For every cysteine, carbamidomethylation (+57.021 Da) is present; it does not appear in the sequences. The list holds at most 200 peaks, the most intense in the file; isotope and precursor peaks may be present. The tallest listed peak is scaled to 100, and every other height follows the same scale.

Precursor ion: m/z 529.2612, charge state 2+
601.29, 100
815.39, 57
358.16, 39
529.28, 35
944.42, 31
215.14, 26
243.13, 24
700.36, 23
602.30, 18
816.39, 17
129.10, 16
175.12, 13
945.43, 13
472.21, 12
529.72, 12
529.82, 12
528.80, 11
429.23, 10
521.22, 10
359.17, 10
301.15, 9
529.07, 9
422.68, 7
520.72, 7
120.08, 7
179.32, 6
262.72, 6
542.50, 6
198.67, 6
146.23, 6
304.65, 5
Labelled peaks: y(1) +R 175.12, y(5) 601.29, y(5)(2+) 301.15, y(6) +V 700.36, y(7) +D 815.39, y(8) +E 944.42, b(2) +IE 243.13, b(3) +D 358.16, a(2) 215.14, b(3) isotope 359.17, y(5) isotope 602.30, y(7) isotope 816.39, y(8) isotope 945.43
Hits: {"IEDVPEAQ[Deamidated]R": "95%"}
Modifications: deamidation on Q8
Elemental formula: C44H72N12O18
Calculated monoisotopic mass: 1056.5088 Da
Precursor error: -0.9 ppm
Backbone bonds with an ion: 5 of 8
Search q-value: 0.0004
Measured neutral mass: 1056.508 Da
Residues the ladder does not order: P5-Q8

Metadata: The peptides result from digestion with trypsin. Spectra from LTQ Orbitrap Elite, fragmentation method HCD.